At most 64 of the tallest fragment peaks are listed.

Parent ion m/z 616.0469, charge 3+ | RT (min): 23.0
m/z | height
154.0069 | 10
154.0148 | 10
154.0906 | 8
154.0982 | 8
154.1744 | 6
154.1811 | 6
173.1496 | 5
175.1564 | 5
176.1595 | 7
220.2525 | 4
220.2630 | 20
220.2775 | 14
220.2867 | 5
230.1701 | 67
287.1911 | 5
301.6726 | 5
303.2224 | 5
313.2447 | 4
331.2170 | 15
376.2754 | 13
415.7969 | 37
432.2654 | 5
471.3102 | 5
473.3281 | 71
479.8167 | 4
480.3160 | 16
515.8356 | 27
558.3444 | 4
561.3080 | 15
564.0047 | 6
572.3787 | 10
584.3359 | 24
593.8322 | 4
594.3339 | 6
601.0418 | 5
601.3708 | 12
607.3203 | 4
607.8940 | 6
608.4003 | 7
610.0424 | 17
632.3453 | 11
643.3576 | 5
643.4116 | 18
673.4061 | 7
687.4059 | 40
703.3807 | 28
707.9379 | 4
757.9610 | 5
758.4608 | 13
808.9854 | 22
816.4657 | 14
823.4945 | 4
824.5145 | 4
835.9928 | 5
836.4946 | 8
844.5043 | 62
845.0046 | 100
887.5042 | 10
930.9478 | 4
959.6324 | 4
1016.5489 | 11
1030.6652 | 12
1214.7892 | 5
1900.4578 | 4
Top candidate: (tmt)-TTEAAIAEK(tmt)PK(tmt)
Confidence: 99%
Modifications: a TMT 6/10/11-plex tag on the N-terminus, a TMT 6/10/11-plex tag on K9 and a TMT 6/10/11-plex tag on K11
Theoretical neutral mass: 1845.1180 Da
Mass error: +0.5 ppm
Bonds covered: 10 of 10
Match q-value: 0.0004
Protein: Chaperonin GroEL (groL, A0A6P1ZMB9)
Protein positions: 516-526
Neutral mass: 1845.119 Da
Residues the ladder does not order: none
Peak labels: y1 376.2754, y2 473.3281, y3++ 415.7969, y4 959.6324, y4++ 480.3160, y5 1030.6652, y5++ 515.8356, y6++ 572.3787, y7 1214.7892, y7++ 607.8940, y8++ 643.4116, y9++ 707.9379, y10++ 758.4608, b1 331.2170, b2 432.2654, b3 561.3080, b4 632.3453, b5 703.3807, b6 816.4657, b7 887.5042, b8 1016.5489, b9++ 687.4059, y4-H2O++ 471.3102, a1 303.2224, prec-H2O+++ 610.0424, internal AEK(tmt) 558.3444, intact tag 230.1701, y7++ isotope 608.4003

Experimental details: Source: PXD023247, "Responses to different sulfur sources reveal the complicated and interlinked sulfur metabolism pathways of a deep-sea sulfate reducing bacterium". Sample source (organism): Oceanidesulfovibrio marinus. Experimental condition: run type: fraction series; strain: CS1; material: cells. The protease here was trypsin. Peptides were fragmented with HCD and the spectra were recorded on Q Exactive Plus.